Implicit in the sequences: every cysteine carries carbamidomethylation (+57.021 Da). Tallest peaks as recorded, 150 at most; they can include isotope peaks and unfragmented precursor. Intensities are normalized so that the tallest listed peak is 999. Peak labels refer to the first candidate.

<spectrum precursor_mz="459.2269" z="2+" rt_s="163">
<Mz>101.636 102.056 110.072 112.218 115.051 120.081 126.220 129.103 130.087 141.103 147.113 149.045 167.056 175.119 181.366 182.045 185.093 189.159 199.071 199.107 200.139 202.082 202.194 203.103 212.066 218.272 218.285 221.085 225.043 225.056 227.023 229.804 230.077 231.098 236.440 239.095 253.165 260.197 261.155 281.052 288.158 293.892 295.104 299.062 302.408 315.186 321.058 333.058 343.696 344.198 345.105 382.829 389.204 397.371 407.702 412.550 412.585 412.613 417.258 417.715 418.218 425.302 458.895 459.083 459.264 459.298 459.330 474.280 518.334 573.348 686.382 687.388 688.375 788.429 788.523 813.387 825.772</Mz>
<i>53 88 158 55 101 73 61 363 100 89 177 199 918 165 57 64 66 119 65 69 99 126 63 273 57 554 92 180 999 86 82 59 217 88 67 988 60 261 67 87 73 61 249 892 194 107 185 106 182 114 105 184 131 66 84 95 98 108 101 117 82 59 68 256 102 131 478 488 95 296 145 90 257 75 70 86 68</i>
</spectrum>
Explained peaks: y1 = 175.119, y2 = 417.258, y3 = 474.280, y4 = 573.348, y5 = 688.375, b2 = 230.077, b3 = 345.105, b2-H2O = 212.066, a2 = 202.082
Possible peptides:
  NDDVGK[GG]R | probable, 90%
Monoisotopic mass: 916.4363 Da | Precursor error: +3.3 ppm | Intensity explained: 13% | Backbone bonds with an ion: 5 of 6 | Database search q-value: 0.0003 | Protein match: Probable ATP-dependent RNA helicase DDX60-like (DDX60L, Q5H9U9) | Location: 1116-1122 | Species: Homo sapiens

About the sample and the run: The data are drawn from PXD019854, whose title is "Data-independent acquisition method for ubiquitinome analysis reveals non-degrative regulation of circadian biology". Sample source (organism): Homo sapiens. Experimental condition: strain: U2OS; material: cells; treatment: MG132 (proteasome inhibitor); dose: 10 µM; time: 4 h; medium: DMEM with 10% fetal bovine serum; extract: diGly (K-ε-GG) antibody enrichment; fraction: pool P2. Digestion enzyme: trypsin. Which instrument and fragmentation? Q Exactive and HCD.